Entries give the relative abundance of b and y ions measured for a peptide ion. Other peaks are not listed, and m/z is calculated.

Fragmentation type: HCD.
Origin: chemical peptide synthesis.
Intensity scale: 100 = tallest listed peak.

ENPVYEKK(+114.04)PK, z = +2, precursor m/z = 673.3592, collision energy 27
244.093 / 11% b_2,
244.166 / 10% y_2,
341.146 / 4% b_3,
440.214 / 6% b_4,
453.756 / 3% y_6 2+,
486.303 / 8% y_3,
503.290 / 2% y_7 2+,
551.816 / 100% y_8 2+,
603.277 / 2% b_5,
608.838 / 9% y_9 2+,
614.398 / 7% y_4,
732.320 / 1% b_6,
743.441 / 11% y_5,
906.504 / 30% y_6,
1005.573 / 5% y_7,
1102.625 / 18% y_8

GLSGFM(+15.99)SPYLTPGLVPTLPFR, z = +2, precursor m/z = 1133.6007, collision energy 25
175.119 / 3% y_1,
419.240 / 35% y_3,
462.235 / 4% b_5,
532.324 / 4% y_4,
609.270 / 8% b_6,
696.302 / 15% b_7,
730.425 / 97% y_6,
785.953 / 3% y_14 2+,
829.493 / 20% y_7,
902.987 / 3% y_16 2+,
956.418 / 5% b_9,
999.599 / 3% y_9,
1005.032 / 3% y_18 2+,
1048.548 / 5% y_19 2+,
1069.502 / 17% b_10,
1096.651 / 100% y_10,
1170.550 / 33% b_11,
1197.699 / 43% y_11,
1310.783 / 12% y_12,
1324.624 / 1% b_13,
1437.708 / 5% b_14,
1473.846 / 5% y_13,
1536.777 / 23% b_15,
1570.899 / 39% y_14,
1657.931 / 15% y_15,
1804.967 / 3% y_16,
1847.961 / 4% b_18

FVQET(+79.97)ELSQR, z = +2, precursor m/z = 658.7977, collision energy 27
175.119 / 16% y_1,
247.144 / 57% b_2,
303.178 / 15% y_2,
375.203 / 41% b_3,
390.210 / 72% y_3,
503.294 / 39% y_4,
535.729 / 100% y_8 2+,
585.264 / 15% y_9 2+,
632.336 / 38% y_5,
813.350 / 21% y_6,
942.393 / 50% y_7,
1070.451 / 18% y_8

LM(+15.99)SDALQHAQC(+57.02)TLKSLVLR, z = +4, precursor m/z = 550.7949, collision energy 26
261.127 / 10% b_2,
475.938 / 2% y_12 3+,
500.355 / 2% y_4,
534.223 / 3% b_5,
556.319 / 2% y_14 3+,
579.998 / 8% y_15 3+,
587.388 / 8% y_5,
609.355 / 2% y_10 2+,
618.340 / 7% y_16 3+,
644.874 / 8% y_11 2+,
647.351 / 100% y_17 3+,
696.363 / 33% y_18 3+,
713.403 / 12% y_12 2+,
715.482 / 3% y_6,
777.433 / 5% y_13 2+

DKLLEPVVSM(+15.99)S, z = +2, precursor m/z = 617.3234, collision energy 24
106.050 / 2% y_1,
244.129 / 7% b_2,
253.085 / 23% y_2,
340.117 / 70% y_3,
348.700 / 1% b_6 2+,
357.213 / 8% b_3,
398.234 / 2% b_7 2+,
439.186 / 19% y_4,
447.768 / 6% b_8 2+,
470.297 / 30% b_4,
491.284 / 4% b_9 2+,
538.254 / 2% y_5,
564.802 / 7% b_10 2+,
599.340 / 85% b_5,
635.307 / 100% y_6,
696.393 / 2% b_6,
764.349 / 17% y_7,
795.461 / 25% b_7,
877.434 / 2% y_8,
894.529 / 61% b_8,
981.562 / 13% b_9,
990.518 / 3% y_9,
1128.597 / 1% b_10

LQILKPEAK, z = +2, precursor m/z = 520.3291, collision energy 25
147.113 / 7% y_1,
218.150 / 42% y_2,
242.150 / 100% b_2,
355.234 / 28% b_3,
399.758 / 15% y_7 2+,
444.245 / 29% y_4,
463.787 / 32% y_8 2+,
468.318 / 8% b_4,
572.340 / 20% y_5,
596.413 / 2% b_5,
685.424 / 47% y_6,
798.508 / 99% y_7,
822.508 / 27% b_7,
893.545 / 6% b_8,
926.567 / 2% y_8